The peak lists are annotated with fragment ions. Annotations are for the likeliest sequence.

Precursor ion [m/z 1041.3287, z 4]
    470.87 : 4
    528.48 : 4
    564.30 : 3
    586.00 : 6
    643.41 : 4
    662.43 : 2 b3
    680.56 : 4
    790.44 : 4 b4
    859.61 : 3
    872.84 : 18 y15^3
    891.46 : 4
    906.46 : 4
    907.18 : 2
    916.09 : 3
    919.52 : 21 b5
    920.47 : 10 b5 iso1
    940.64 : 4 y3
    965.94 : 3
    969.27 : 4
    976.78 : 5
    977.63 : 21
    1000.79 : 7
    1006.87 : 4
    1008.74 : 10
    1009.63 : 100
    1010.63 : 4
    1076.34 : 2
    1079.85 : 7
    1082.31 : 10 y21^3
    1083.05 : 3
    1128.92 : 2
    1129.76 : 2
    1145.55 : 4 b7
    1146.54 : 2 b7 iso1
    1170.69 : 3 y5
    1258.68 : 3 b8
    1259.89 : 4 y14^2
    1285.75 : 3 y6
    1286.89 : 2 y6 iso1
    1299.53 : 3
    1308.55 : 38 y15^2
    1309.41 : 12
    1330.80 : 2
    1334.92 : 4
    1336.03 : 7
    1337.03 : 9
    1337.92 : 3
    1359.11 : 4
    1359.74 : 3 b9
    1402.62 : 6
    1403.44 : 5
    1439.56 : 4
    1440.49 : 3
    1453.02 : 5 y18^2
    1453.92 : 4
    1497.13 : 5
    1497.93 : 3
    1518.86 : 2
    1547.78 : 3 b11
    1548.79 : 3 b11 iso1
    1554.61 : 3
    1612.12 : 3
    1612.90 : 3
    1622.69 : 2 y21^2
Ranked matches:
1) (tmtpro)-VEEQEPELTSTPNFVVEVIK(tmtpro)N(deam)DDGK(tmtpro)K(tmtpro), probability 0.99
Modified residues: a TMTpro tag on the N-terminus, a TMTpro tag on K20, deamidation on N21, a TMTpro tag on K25 and a TMTpro tag on K26 | Molecular formula: C160[13C]28H305N35[15N]8O60 | Calculated mass: 4161.2839 Da | Matched intensity: 32% | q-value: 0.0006 | Protein: Complement component 1 Q subcomponent-binding protein, mitochondrial (C1QBP, Q07021) | Position in protein: 155-180 | Taxon: Homo sapiens | Residues the ladder does not order: V1-E3, P6-E7, S10-T11, N13-K20, G24-K26

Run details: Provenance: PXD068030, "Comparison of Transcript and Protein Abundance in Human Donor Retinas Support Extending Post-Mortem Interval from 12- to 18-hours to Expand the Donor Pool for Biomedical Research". Sample species: Homo sapiens. Sample details: material: retina (macular punch inferior to fovea); mixed in multiplex: post-mortem interval 12 h and 18 h, 7 donors; fraction: high pH fraction 27% acetonitrile. The peptides result from digestion with trypsin. MS2 spectra: CID, acquired on Orbitrap Eclipse. Fragment tolerance: 0.5 m/z.